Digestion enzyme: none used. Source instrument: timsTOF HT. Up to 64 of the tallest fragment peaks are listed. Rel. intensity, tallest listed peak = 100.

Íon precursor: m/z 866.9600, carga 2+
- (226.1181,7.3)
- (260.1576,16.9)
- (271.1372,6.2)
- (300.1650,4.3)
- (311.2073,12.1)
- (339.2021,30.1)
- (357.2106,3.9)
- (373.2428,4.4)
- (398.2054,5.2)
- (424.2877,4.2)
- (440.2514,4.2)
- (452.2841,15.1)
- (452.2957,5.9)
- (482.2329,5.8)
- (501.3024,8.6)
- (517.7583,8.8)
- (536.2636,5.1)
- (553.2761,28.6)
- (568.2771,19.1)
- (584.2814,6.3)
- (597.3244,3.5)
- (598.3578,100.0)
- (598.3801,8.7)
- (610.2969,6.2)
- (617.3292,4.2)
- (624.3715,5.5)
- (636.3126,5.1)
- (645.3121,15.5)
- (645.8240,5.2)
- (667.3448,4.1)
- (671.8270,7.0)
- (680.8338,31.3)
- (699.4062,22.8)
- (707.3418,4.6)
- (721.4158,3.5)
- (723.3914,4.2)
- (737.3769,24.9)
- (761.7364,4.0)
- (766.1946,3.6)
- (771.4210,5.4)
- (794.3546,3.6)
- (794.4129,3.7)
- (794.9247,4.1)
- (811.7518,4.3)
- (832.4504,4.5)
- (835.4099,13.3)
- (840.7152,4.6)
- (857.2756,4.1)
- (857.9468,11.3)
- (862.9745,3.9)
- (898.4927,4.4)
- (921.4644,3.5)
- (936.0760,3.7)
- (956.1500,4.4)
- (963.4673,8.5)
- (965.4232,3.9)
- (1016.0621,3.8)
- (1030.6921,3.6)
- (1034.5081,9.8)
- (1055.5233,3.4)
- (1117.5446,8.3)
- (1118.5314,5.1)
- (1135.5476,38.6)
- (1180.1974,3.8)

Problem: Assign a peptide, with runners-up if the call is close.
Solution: AAGAGPGAGPQQATPGALLQ
Conf.: 99%
Alternatives: none close

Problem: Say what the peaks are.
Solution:
598.36,y6
1135.55,b14
339.20,internal-PGAL
553.28,b8
699.41,y7
260.16,y2
452.28,internal-PGALL
835.41,b11
857.95,parent-H2O++
1034.51,b13
501.30,y5
963.47,b12
1117.54,b14-H2O
226.12,internal-PQ
271.14,b4
610.30,b9
482.23,b7
398.21,internal-QATP
1118.53,b14-NH3
707.34,b10
373.24,y3
898.49,y9

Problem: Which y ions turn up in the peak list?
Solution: y2, y3, y5, y6, y7 and y9.